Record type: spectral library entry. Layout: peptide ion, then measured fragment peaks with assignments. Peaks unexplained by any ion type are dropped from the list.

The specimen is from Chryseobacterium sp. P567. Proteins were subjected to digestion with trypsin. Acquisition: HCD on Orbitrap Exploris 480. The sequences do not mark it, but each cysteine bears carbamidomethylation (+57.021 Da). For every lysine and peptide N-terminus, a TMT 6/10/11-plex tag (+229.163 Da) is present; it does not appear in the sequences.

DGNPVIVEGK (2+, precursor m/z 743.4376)
230.170	100	tag ion
345.197	19	b1
376.276	26	y1
402.219	11	b2
433.297	38	y2
488.266	19	a3
516.261	52	b3
545.311	9	y3-NH3
562.339	23	y3
613.314	11	b4
661.407	28	y4
684.388	14	a5
712.382	26	b5
774.490	18	y5
825.466	22	b6
924.538	7	b7
970.611	22	y7
1053.570	6	b8
Match confidence: very strong

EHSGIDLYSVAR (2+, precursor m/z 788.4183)
110.071	26	H immonium
136.076	10	Y immonium
158.092	10	y1-NH3
175.119	57	y1
225.098	7	internal HS
229.130	18	y2-NH3
230.170	100	tag ion
246.156	8	y2
331.218	38	a1
359.212	68	b1
432.256	8	y4
434.721	49	b6^2+
435.223	50	b6^2+ isotope
468.278	14	a2
491.262	18	b7^2+
496.271	29	b2
583.303	14	b3
595.321	7	y5
607.305	14	b9-H2O^2+
640.326	10	b4
708.403	77	y6
753.408	7	b5
823.429	8	y7
868.434	44	b6
869.437	45	b6 isotope
981.519	10	b7
993.536	16	y9
1080.568	24	y10
1217.626	18	y11
Match confidence: very strong